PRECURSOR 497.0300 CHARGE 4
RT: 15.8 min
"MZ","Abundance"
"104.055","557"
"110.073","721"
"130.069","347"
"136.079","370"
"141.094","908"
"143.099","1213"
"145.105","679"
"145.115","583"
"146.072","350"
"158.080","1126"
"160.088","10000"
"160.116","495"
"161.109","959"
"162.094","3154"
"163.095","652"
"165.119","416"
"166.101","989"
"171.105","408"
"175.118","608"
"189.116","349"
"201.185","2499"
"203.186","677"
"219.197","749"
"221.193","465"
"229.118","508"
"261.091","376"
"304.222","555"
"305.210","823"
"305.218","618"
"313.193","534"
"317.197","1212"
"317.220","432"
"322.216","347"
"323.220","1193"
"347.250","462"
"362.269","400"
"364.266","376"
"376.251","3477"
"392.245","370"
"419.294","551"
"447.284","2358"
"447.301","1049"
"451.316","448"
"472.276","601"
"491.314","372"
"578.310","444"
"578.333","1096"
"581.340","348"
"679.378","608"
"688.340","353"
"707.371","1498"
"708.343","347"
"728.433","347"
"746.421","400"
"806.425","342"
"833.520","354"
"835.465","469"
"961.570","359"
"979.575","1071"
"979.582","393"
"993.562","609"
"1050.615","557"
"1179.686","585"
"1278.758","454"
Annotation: y1+ +R (175.118); y6+ (979.582); y7+ +A (1050.615); y8+ +E (1179.686); b1+ +[iTRAQ8plex]-A (376.251); b2+ +A (447.284); b3+ +M (578.333); b4+ +E (707.371); b5+ +V (806.425); y6-H2O+ (961.570); y8-H2O++ (581.340); a2+ (419.294); a4+ (679.378); imm. M (104.055); tag ion (305.210)
Candidates, best first:
* [iTRAQ8plex]-AAMEVEAPSK[iTRAQ8plex]STR (firm, 99%)
Chemical formula: C70[13C]14H145N23[15N]2O27S; Precursor error: +1.8 ppm; Intensity explained: 25%; Backbone bonds with an ion: 8 of 12

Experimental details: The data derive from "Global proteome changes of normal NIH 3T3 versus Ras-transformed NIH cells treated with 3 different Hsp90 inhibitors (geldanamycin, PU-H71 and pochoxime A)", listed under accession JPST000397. The analysed material came from Mus musculus. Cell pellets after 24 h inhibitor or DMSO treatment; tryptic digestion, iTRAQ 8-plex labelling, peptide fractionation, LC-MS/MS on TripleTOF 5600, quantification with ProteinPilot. The sample: material: cultured fibroblast cells; time: 24 h treatment; medium: DMEM with 10% fetal bovine serum; mixed in run: normal NIH-3T3 and Ras-transformed NIH-3T3 cells treated with vehicle (DMSO), geldanamycin, PU-H71 or pochoxime A. Peptides were produced with trypsin as the protease. Mass spectrometer: TripleTOF 5600.